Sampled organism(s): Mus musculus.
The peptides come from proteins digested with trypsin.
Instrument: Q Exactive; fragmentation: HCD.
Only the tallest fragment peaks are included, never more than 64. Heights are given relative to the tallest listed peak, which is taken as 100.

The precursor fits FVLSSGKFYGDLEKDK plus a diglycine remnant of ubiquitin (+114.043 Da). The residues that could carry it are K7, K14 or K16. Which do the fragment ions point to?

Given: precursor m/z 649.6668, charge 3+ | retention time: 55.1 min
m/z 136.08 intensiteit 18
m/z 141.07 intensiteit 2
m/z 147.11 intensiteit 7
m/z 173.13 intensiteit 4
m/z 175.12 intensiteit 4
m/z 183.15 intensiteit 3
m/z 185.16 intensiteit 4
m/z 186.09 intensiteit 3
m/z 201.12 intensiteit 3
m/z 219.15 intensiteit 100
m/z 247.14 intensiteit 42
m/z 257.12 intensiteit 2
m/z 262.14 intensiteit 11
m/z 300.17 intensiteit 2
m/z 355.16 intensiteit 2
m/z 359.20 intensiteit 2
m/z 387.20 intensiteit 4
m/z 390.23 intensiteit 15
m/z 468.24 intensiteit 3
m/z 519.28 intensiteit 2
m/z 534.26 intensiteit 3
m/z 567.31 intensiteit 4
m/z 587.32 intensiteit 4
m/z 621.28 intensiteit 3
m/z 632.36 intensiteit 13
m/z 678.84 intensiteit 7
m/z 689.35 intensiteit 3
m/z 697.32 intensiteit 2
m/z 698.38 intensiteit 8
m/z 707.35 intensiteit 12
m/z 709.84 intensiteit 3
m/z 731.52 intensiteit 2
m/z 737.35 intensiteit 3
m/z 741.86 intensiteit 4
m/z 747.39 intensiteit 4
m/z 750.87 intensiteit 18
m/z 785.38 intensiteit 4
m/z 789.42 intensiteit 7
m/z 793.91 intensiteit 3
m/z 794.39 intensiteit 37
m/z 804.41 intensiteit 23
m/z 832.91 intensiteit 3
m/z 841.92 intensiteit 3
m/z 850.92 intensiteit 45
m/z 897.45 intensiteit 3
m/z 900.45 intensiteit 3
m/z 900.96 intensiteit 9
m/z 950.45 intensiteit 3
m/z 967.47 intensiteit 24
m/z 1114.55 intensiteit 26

Answer: K7 (FVLSSGK(gg)FYGDLEKDK). The evidence from y7 at 804.41, y8 at 967.47 and y9 at 1114.55 fits K7 and not K14. A fit to y7 at 804.41, y8 at 967.47 and y9 at 1114.55 is obtained with K7 and not with K16.

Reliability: 0.99
Assignments: 219.15 a2, 850.92 y14++, 247.14 b2, 794.39 y13++, 1114.55 y9, 967.47 y8, 804.41 y7, 136.08 imm. Y, 750.87 y12++, 390.23 y3, 632.36 y5, 707.35 y11++, 262.14 y2, 678.84 y10++, 147.11 y1, 741.86 y12-H2O++, 747.39 y6, 173.13 int. LS-CO, 387.20 int. SGK(gg), 785.38 y13-H2O++, 201.12 int. LS, 841.92 y14-H2O++, 950.45 y8-NH3, 519.28 y4, 300.17 int. GK(gg)